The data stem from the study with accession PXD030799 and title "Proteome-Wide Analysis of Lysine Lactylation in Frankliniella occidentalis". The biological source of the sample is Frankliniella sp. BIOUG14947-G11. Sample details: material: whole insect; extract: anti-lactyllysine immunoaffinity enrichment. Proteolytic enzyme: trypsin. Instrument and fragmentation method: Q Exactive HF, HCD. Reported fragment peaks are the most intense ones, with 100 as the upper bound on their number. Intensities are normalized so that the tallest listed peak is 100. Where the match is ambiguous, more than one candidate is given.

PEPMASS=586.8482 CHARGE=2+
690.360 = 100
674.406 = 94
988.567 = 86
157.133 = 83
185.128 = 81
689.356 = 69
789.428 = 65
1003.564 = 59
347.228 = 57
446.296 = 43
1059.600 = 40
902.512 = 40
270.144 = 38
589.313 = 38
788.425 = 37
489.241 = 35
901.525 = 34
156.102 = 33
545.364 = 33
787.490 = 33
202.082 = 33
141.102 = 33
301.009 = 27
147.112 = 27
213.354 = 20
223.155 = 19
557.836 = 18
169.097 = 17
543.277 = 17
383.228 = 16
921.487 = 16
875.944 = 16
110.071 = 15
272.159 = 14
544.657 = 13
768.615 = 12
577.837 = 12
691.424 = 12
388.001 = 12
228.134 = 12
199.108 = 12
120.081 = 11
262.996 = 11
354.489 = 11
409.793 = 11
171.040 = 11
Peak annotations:
m/z 147.112: y1
m/z 347.228: y2
m/z 446.296: y3
m/z 545.364: y4
m/z 674.406: y5
m/z 787.490: y6
m/z 901.525: y7
m/z 988.567: y8
m/z 1059.600: y9
m/z 185.128: b2
m/z 272.159: b3
m/z 157.133: a2
m/z 577.837: p-H2O++
m/z 202.082: internal-SN
m/z 228.134: internal-NI
Suggested sequence: LASNIEVVK(+72.02)K
Match probability: 90%
Molecular formula: C52H93N13O17
Calculated mass: 1171.6812 Da
Share of listed intensity explained: 45%
Bond coverage: 9 of 9
Precursor neutral mass: 1171.682 Da
Order not fixed by the main ion series: none